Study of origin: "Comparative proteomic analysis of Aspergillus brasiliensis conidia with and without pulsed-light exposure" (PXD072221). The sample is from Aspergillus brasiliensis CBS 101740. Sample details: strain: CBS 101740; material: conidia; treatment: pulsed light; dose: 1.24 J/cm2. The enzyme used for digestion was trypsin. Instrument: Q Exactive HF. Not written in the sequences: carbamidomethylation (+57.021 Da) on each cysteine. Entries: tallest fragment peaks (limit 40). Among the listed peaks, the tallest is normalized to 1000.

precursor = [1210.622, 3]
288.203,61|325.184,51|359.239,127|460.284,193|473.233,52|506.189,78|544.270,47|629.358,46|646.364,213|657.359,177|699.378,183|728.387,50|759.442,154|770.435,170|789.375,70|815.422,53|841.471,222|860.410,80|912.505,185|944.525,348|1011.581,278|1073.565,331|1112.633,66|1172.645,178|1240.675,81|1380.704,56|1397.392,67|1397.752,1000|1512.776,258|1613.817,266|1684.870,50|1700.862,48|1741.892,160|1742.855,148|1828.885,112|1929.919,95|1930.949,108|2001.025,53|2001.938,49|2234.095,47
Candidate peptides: unknown
Observed mass: 3628.844 Da